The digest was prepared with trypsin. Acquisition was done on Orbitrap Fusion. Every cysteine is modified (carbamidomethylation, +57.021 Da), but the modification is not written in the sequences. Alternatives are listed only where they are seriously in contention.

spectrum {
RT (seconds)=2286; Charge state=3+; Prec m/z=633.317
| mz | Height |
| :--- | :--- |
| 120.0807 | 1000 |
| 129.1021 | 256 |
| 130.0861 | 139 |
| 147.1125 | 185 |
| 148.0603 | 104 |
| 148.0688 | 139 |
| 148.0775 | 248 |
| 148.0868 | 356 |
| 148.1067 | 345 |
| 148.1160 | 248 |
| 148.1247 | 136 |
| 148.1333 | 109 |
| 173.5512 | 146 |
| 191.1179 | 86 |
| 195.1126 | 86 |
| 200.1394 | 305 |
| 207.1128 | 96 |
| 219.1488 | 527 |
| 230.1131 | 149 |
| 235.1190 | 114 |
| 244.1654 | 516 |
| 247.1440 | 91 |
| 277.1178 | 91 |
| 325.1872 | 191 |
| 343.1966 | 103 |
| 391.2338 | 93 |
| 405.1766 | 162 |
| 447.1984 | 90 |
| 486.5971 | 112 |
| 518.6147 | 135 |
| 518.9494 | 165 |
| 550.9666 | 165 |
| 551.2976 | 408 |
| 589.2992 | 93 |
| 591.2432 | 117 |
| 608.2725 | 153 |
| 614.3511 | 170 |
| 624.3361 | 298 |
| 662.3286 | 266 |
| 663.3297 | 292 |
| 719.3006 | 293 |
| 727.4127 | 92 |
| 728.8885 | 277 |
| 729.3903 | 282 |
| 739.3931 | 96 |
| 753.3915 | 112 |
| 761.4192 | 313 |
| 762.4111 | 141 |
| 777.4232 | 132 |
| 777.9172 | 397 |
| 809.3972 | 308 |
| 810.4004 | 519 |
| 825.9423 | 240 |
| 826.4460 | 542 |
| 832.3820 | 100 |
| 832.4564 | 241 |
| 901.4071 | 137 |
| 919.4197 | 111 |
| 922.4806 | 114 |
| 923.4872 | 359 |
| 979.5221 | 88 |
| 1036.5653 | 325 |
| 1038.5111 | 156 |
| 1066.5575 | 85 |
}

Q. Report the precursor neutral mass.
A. In daltons, 1896.929, from (m/z − 1.00728) × 3.

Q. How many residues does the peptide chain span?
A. Residue count: 16.

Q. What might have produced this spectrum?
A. KMSDEQLSFAFEQIPK
Conf.: secure, 99%

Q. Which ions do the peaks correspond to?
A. y1 = 147.1125, y2 = 244.1654, y5 = 614.3511, y6 = 761.4192, y7 = 832.4564, y8 = 979.5221, y9 = 1066.5575, b5 = 591.2432, b6 = 719.3006, b7 = 832.3820, b8 = 919.4197, y1-18 = 129.1021, y1-17 = 130.0861, b8-18 = 901.4071, internal FEQ = 405.1766, Imm-F = 120.0807

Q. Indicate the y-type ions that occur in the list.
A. y1, y2, y5, y6, y7, y8 and y9.

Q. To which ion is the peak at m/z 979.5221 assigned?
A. mz=979.5221; ion=y8; description=the last 8 residues (FAFEQIPK), charge 1+